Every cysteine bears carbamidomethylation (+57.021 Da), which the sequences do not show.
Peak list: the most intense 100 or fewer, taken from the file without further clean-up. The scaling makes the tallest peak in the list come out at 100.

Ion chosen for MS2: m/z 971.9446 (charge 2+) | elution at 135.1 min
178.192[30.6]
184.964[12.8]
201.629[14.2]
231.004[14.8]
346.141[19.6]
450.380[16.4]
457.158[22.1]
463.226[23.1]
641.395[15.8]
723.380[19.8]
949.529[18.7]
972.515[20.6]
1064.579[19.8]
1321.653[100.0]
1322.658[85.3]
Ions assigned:
mz,ion
463.23,y4
723.38,y6 +FL
949.53,y8 +LI
1064.58,y9 +D
1321.65,y11 +PC
457.16,b4-18
1322.66,y11 isotope
Assignment: EDETFPCDLIFLSSNR, high
PTMs: only the fixed ones; Chemical formula: C84H127N21O30S; Bond coverage: 5 of 15; Organism: Homo sapiens

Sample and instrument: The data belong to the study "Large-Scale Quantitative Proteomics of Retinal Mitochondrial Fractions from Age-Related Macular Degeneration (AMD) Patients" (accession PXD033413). The specimen is from Homo sapiens. Sample conditions: material: retinal pigment epithelium, organelle-enriched fraction; clinical group: early AMD (Minnesota Grading System stage 2). enzyme=trypsin. MS used: Orbitrap Fusion Lumos.